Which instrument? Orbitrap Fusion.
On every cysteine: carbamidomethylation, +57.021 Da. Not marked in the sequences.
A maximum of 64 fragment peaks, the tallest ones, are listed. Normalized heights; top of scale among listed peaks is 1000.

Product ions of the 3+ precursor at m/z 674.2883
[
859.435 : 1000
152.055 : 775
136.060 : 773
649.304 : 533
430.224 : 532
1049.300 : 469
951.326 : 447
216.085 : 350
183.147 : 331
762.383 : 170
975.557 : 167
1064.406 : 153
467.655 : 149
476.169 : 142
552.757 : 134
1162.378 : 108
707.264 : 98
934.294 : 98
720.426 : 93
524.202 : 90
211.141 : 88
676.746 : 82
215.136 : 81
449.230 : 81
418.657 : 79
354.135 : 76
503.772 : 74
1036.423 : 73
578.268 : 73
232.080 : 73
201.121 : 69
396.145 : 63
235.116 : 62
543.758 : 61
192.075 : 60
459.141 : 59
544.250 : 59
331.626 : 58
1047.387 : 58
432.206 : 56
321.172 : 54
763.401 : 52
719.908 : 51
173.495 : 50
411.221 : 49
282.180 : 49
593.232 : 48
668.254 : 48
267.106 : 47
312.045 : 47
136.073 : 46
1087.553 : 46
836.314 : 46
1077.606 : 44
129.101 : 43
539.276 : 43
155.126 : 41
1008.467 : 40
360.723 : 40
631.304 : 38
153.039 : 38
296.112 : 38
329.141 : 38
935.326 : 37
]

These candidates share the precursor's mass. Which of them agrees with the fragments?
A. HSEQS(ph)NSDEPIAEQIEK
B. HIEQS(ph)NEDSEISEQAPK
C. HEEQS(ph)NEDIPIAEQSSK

Final answer: C, HEEQS(ph)NEDIPIAEQSSK. b and y ions matched in the spectrum: 1 for A, 0 for B and 15 for C.

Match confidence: 0.99
What each peak is: y_3+ 321.172; y_4+ 449.230; y_5+ 578.268; y_6+ 649.304; y_7+ 762.383; y_8+ 859.435; y_8++ 430.224; y_10+ 1087.553; b_2+ 267.106; b_3+ 396.145; b_4+ 524.202; b_7+ 934.294; b_7++ 467.655; b_8+ 1049.300; b_9+ 1162.378; y_1-H2O+ 129.101; y_4-NH3+ 432.206; y_6-H2O+ 631.304; b_5-H3PO4+ 593.232; b_6-H3PO4+ 707.264; b_6-H3PO4++ 354.135; b_7-H3PO4+ 836.314; b_7-H3PO4++ 418.657; b_7-NH3++ 459.141; b_8-H3PO4+ 951.326; b_8-H3PO4++ 476.169; b_9-H3PO4+ 1064.406; internal-IP-CO 183.147; internal-IP 211.141; internal-PIA 282.180; internal-AEQ 329.141; internal-PIAE 411.221; internal-PIAEQ 539.276